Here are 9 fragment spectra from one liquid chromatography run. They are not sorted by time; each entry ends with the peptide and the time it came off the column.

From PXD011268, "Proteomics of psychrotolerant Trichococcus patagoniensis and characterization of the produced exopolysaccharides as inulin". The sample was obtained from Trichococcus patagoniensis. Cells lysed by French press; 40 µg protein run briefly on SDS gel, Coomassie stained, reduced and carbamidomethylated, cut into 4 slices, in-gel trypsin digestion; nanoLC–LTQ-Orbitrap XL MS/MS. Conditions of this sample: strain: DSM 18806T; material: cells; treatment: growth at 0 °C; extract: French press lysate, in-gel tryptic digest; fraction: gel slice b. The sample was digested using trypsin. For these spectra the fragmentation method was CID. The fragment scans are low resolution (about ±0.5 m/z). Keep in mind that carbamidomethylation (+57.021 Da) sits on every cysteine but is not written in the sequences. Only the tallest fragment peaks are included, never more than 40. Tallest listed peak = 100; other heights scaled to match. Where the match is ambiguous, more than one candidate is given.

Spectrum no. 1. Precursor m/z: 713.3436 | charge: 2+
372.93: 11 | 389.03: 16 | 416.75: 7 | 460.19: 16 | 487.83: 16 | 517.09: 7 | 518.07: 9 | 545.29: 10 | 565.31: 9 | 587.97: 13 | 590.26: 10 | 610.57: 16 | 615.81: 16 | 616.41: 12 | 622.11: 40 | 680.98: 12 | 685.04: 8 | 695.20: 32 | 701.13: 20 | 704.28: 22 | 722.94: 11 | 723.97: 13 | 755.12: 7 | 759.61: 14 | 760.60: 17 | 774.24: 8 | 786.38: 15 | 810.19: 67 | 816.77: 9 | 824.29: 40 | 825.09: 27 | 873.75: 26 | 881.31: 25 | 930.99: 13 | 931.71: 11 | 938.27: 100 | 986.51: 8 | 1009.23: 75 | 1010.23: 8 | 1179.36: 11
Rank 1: VFGLAGASTGM[Oxidation]NER
P(correct): 99%
Peak identities: 389.03 is a4 | 460.19 is a5 | 517.09 is a6 | 545.29 is b6 | 565.31 is y4 | 590.26 is y12++ | 616.41 is b7 | 622.11 is y5 | 704.28 is p-H2O++ | 722.94 is y6 | 786.38 is b9-H2O | 810.19 is y7 | 881.31 is y8 | 938.27 is y9 | 1009.23 is y10 | 1010.23 is y10 isotope | 1179.36 is y12
RT: 25.1 min

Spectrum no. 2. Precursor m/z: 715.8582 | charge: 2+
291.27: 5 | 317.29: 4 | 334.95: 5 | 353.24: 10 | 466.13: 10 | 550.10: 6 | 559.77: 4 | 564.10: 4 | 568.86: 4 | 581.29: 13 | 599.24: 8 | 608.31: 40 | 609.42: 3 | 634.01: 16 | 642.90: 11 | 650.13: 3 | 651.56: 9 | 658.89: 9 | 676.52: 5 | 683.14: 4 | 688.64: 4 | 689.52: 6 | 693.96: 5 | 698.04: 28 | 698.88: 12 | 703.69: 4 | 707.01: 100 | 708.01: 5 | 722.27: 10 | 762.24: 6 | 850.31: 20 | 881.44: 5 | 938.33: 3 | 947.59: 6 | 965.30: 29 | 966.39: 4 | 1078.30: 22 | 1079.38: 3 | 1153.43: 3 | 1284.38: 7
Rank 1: NTHIDKATGNTMK
P(correct): 99%
Peak identities: 334.95 is b3-H2O | 353.24 is b3 | 466.13 is b4 | 550.10 is y5 | 564.10 is b5-NH3 | 581.29 is b5 | 599.24 is y11-H2O++ | 608.31 is y11++ | 642.90 is b12++ | 658.89 is y12++ | 707.01 is p-H2O++ | 722.27 is y7 | 762.24 is b7-H2O | 850.31 is y8 | 881.44 is b8 | 938.33 is b9 | 965.30 is y9 | 966.39 is y9 isotope | 1078.30 is y10 | 1079.38 is y10 isotope | 1153.43 is b11 | 1284.38 is b12
RT: 7.8 min

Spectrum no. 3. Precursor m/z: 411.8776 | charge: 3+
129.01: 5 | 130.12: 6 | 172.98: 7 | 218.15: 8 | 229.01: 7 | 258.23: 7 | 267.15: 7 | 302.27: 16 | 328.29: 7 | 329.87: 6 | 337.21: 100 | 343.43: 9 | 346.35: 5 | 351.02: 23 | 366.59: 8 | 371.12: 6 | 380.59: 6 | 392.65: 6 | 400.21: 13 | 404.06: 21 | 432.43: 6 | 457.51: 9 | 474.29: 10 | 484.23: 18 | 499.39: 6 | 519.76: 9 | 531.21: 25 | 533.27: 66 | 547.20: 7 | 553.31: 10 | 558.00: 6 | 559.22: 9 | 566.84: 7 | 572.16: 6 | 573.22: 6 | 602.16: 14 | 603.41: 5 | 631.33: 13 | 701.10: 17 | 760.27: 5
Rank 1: TAKDWVEGEAK
P(correct): 99%
Peak identities: 129.01 is y1-H2O | 172.98 is b2 | 218.15 is y2 | 267.15 is y5++ | 351.02 is b6++ | 404.06 is y4 | 531.21 is y9++ | 533.27 is y5 | 566.84 is y10++ | 602.16 is b5 | 701.10 is b6
RT: 17.3 min

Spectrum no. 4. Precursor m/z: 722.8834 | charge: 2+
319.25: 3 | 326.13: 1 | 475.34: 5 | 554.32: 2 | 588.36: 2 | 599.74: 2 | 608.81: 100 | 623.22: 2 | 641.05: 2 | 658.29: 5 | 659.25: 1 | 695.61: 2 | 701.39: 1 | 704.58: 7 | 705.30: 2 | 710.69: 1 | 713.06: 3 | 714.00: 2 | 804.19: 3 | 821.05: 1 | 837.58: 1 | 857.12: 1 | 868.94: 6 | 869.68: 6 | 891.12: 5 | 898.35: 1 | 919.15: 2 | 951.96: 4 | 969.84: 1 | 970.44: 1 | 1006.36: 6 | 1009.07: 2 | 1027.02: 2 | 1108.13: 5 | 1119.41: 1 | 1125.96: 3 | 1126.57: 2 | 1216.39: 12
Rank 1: EVPIDSSEIGVTAK
P(correct): 99%
Peak identities: 319.25 is y3 | 475.34 is y5 | 588.36 is y6 | 599.74 is y12-H2O++ | 608.81 is y12++ | 658.29 is y13++ | 804.19 is y8 | 1006.36 is y10 | 1216.39 is y12
RT: 24.8 min

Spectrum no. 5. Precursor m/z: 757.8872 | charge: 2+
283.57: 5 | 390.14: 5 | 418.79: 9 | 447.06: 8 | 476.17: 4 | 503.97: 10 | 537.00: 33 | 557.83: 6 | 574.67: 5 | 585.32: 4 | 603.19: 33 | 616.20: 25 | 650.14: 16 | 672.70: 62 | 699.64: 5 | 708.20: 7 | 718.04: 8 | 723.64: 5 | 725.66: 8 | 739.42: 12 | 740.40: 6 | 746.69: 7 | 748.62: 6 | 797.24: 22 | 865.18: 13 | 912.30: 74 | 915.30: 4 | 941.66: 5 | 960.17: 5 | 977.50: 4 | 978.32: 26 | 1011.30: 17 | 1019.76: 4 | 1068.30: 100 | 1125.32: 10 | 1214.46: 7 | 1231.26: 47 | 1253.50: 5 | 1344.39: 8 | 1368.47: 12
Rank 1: VALYGVDFLM[Oxidation]QDK
P(correct): 99%
Peak identities: 447.06 is b4 | 476.17 is a5 | 503.97 is b5 | 537.00 is y4 | 603.19 is b6 | 616.20 is y10++ | 650.14 is y5 | 672.70 is y11++ | 708.20 is y12++ | 718.04 is b7 | 748.62 is p-H2O++ | 797.24 is y6 | 865.18 is b8 | 912.30 is y7 | 978.32 is b9 | 1011.30 is y8 | 1068.30 is y9 | 1125.32 is b10 | 1214.46 is y10-NH3 | 1231.26 is y10 | 1253.50 is b11 | 1344.39 is y11 | 1368.47 is b12
RT: 41.1 min

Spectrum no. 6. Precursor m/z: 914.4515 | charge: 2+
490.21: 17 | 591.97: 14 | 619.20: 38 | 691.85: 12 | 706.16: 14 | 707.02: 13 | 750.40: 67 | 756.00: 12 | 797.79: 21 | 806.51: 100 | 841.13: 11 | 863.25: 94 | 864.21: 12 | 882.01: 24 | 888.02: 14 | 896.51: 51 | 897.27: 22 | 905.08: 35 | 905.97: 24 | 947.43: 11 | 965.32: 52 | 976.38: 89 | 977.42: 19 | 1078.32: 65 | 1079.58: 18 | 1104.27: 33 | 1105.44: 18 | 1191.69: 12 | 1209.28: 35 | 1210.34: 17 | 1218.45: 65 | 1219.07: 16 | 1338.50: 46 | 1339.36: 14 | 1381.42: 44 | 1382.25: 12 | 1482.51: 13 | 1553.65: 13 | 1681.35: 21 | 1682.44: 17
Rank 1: SETEYNKLLMESGAQK
P(correct): 99%
Peak identities: 490.21 is y5 | 591.97 is b5-H2O | 619.20 is y6 | 706.16 is b6-H2O | 750.40 is y7 | 756.00 is y13++ | 806.51 is y14++ | 841.13 is b15++ | 863.25 is y8 | 864.21 is y8 isotope | 905.08 is p-H2O++ | 947.43 is b8-H2O | 965.32 is b8 | 976.38 is y9 | 977.42 is y9 isotope | 1078.32 is b9 | 1104.27 is y10 | 1105.44 is y10 isotope | 1209.28 is b10 | 1210.34 is b10 isotope | 1218.45 is y11 | 1338.50 is b11 | 1339.36 is b11 isotope | 1381.42 is y12 | 1382.25 is y12 isotope | 1482.51 is b13 | 1553.65 is b14 | 1681.35 is b15 | 1682.44 is b15 isotope
RT: 26.1 min

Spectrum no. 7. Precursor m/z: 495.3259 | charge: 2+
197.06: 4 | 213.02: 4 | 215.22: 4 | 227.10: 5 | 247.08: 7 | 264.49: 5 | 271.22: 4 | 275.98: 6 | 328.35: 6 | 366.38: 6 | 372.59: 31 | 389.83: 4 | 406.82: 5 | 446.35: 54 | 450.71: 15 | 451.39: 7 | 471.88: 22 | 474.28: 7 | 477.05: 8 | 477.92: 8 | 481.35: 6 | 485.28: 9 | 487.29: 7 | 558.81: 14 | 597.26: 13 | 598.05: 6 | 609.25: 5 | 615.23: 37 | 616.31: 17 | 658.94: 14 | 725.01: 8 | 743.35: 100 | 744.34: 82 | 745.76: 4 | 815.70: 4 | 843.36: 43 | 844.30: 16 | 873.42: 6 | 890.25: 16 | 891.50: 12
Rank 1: VFKELLIK
P(correct): 90%
Peak identities: 247.08 is b2 | 372.59 is y6++ | 597.26 is y5-H2O | 615.23 is y5 | 616.31 is y5 isotope | 743.35 is y6 | 843.36 is b7 | 844.30 is b7 isotope | 873.42 is y7-NH3 | 890.25 is y7
RT: 27.9 min

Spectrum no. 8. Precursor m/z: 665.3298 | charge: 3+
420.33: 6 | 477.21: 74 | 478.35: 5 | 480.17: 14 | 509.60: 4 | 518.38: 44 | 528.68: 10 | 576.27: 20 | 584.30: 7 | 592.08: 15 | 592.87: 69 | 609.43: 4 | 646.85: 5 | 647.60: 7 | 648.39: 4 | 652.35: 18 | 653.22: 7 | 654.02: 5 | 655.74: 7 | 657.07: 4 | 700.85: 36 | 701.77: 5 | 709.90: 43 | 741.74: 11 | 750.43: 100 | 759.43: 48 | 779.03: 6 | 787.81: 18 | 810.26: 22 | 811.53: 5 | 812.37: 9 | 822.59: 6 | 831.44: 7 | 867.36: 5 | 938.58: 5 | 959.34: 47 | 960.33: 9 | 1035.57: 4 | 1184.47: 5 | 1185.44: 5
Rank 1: FIHHYNFPQFSVGSTGR
P(correct): 99%
Peak identities: 420.33 is y4 | 477.21 is y5 | 478.35 is y5 isotope | 480.17 is b7++ | 518.38 is y10++ | 528.68 is b8++ | 576.27 is y6 | 592.08 is y11++ | 592.87 is b9++ | 700.85 is b11-H2O++ | 709.90 is b11++ | 750.43 is b12-H2O++ | 759.43 is b12++ | 779.03 is b13-H2O++ | 787.81 is b13++ | 810.26 is y8 | 812.37 is b6 | 831.44 is b14++ | 867.36 is y15++ | 938.58 is y9 | 959.34 is b7 | 960.33 is b7 isotope | 1035.57 is y10 | 1184.47 is b9
RT: 30.9 min

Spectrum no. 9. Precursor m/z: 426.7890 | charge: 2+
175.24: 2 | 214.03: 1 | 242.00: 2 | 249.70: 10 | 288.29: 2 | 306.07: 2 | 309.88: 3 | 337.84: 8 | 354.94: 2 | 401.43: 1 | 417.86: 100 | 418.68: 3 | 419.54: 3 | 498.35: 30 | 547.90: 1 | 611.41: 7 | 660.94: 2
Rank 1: QIIPIIR
P(correct): 99%
Peak identities: 242.00 is b2 | 249.70 is y4++ | 288.29 is y2 | 417.86 is p-H2O++ | 498.35 is y4 | 611.41 is y5
RT: 31.7 min